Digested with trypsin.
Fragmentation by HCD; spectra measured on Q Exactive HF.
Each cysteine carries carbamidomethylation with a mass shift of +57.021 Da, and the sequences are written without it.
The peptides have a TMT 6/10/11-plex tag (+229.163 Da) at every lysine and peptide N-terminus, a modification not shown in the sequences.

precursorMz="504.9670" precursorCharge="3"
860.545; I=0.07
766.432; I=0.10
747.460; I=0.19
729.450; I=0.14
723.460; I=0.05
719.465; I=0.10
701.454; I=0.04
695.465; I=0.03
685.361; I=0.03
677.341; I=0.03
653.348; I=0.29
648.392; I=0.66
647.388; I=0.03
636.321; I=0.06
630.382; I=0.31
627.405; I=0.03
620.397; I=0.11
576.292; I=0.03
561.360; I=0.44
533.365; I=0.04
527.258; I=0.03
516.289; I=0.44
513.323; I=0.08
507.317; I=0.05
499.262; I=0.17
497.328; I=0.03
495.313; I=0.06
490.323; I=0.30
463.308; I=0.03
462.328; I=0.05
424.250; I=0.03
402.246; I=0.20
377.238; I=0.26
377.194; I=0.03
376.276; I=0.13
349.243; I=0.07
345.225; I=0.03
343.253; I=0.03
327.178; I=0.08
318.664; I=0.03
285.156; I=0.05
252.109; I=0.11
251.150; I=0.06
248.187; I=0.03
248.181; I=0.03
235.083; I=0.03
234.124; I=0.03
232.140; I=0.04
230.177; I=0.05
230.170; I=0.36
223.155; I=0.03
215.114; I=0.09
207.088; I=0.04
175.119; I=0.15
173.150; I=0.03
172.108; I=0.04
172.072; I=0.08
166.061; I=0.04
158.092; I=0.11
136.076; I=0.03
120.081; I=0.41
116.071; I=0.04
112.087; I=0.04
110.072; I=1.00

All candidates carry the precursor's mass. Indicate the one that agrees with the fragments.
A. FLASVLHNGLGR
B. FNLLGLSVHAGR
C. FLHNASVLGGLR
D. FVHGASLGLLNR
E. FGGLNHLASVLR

A, sequence FLASVLHNGLGR. b and y ions matched in the spectrum: 14 for A, 3 for B, 5 for C, 3 for D and 2 for E.

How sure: confident, 99%
Marked peaks:
  110.07 Imm-H
  112.09 Imm-R-NH3
  120.08 Imm-F
  158.09 y1-NH3+
  172.07 internal NG
  175.12 y1+
  215.11 y2-NH3+
  223.16 internal LH-CO
  230.17 cleaved tag
  232.14 y2+
  251.15 internal LH
  252.11 internal HN
  285.16 internal NGL
  318.66 y6-NH3++
  327.18 y6++
  345.23 y3+
  349.24 a1+
  377.24 b1+
  402.25 y4+
  462.33 a2+
  490.32 b2+
  499.26 y5-NH3+
  516.29 y5+
  533.37 a3+
  561.36 b3+
  620.40 a4+
  630.38 b4-H2O+
  636.32 y6-NH3+
  648.39 b4+
  653.35 y6+
  719.47 a5+
  729.45 b5-H2O+
  747.46 b5+
  766.43 y7+
  860.55 b6+